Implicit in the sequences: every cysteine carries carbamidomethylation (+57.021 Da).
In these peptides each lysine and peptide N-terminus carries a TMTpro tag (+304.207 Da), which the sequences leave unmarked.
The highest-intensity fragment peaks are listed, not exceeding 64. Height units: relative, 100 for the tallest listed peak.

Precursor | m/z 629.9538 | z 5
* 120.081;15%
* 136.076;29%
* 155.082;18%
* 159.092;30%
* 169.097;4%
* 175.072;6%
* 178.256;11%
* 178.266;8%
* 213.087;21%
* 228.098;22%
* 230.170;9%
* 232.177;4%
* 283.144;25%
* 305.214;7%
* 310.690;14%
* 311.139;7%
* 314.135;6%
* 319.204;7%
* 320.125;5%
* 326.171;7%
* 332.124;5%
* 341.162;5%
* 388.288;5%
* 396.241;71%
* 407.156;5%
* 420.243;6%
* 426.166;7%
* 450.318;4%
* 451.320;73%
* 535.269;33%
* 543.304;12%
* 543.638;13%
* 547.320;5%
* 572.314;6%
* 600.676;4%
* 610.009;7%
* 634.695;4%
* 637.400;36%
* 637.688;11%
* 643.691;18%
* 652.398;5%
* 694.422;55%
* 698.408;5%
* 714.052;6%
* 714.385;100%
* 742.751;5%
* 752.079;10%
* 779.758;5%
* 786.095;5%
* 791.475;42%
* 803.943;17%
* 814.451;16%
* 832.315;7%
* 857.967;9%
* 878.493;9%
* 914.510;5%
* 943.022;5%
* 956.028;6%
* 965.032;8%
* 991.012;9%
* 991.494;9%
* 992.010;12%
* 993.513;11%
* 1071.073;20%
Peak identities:
451.320 → y1
637.400 → y2
319.204 → y2++
694.422 → y3
791.475 → y4
396.241 → y4++
420.243 → b1
535.269 → b2
814.451 → b8++
543.304 → b8+++
857.967 → b9++
572.314 → b9+++
914.510 → b10++
610.009 → b10+++
965.032 → b11++
643.691 → b11+++
1071.073 → b13++
714.385 → b13+++
752.079 → b14+++
310.690 → y2-NH3++
956.028 → b11-H2O++
155.082 → PG internal
213.087 → PD internal
314.135 → TPD internal
326.171 → PDI internal
341.162 → PGW internal
120.081 → Imm-F
159.092 → Imm-W
305.214 → cleaved tag
543.638 → b8+++ M+1
Best match: DDFRKELDSITPDITPGWK [0.99]
Elemental formula: C124[13C]21H228N28[15N]6O42
Cleavages seen: 12 of 18
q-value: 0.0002
Precursor neutral mass: 3144.733 Da
Order not shown by the fragments: F3-D8, P12-D13

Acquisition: Species: Mus musculus. Digestion was done with trypsin. Run on Orbitrap Fusion Lumos, fragmented with HCD.